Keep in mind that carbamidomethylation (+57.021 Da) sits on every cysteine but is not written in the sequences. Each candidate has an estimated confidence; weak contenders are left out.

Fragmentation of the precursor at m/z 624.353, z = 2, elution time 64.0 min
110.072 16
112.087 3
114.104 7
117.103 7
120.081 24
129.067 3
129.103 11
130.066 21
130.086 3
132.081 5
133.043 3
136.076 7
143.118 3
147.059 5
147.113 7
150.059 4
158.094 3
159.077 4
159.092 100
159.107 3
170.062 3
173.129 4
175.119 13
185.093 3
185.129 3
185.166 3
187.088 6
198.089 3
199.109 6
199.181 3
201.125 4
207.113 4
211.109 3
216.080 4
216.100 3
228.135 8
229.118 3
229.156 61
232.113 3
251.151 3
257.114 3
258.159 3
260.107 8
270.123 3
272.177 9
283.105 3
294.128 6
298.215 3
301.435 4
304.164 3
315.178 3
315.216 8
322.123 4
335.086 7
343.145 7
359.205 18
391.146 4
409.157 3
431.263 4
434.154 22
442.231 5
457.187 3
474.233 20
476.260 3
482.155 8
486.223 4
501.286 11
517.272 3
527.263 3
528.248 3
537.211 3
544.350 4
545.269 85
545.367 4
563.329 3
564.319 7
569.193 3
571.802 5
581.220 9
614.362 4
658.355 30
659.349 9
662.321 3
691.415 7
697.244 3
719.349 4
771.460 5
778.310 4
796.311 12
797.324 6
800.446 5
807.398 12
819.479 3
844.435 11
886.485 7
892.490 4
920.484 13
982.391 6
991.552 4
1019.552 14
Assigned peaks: y2 +PI at 229.156; b2 +LA at 185.129; b3 +I at 298.215; b5 +EH at 564.319; b8 +GAD at 807.398; b9 +L at 920.484; b10 +V at 1019.552; a9 at 892.490; imm(H) at 110.072
Top hit: LAIEHGADLVPI 0.98
Modified residues: none
Molecular formula: C57H94N14O17
Monoisotopic mass: 1246.6921 Da
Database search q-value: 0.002
Protein's organism: Danio rerio
Specificity: one end was not made by the enzyme
Order taken from the database: L1-A2, E4-H5, G6-D8, P11-I12

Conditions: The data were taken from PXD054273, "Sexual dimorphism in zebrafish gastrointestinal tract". Taxonomy: Danio rerio. Recorded for this sample: material: gastrointestinal tract. The peptides result from digestion with trypsin. Acquisition: HCD on Q Exactive HF.